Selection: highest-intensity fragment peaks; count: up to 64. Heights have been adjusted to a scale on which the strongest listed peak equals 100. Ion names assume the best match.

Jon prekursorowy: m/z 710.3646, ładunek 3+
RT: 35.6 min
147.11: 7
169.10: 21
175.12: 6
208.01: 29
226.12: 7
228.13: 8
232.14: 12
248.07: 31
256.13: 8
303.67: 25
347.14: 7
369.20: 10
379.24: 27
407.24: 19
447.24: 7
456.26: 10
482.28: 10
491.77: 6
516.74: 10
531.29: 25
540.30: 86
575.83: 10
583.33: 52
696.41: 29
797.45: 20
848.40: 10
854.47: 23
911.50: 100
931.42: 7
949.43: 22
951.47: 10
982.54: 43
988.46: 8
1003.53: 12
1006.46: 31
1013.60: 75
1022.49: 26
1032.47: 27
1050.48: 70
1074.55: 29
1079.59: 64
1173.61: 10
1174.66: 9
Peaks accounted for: 175.12 y1 +R; 232.14 y2 +G; 369.20 y3 +H; 482.28 y4 +L; 583.33 y5 +T; 696.41 y6 +L; 797.45 y7 +T; 854.47 y8 +G; 911.50 y9 +G; 456.26 y9++; 982.54 y10 +A; 491.77 y10++; 1079.59 y11 +P; 540.30 y11++; 951.47 y18++; 228.13 b2 +LN; 848.40 b7; 949.43 b8 +T; 1050.48 b9 +T; 447.24 y9-H2O++; 531.29 y11-H2O++; 931.42 b8-H2O; 1032.47 b9-H2O; 516.74 b9-H2O++; 1022.49 a9; 169.10 PA internal; 226.12 PAG internal
Candidate: LNADRDYTTPAGGTLTLHGR, 99%
PTMs: none
Chemical formula: C90H145N29O31
Calculated monoisotopic mass: 2128.0661 Da
Mass error: +2.7 ppm
Matched intensity: 68%
Observed mass: 2128.072 Da
Residues whose order the peaks leave open: L1-N2, A3-Y7

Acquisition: Organism of origin: Burkholderia sp. H5.7(2011). Recorded for this sample: strain: SRS-46; genome: SAMN08567954; material: cells; treatment: untreated (no uranium); dose: 0 µM uranium; time: 1 day; medium: 4 M medium with 0.04% yeast extract. The digestion used trypsin. Acquisition was done on Q Exactive.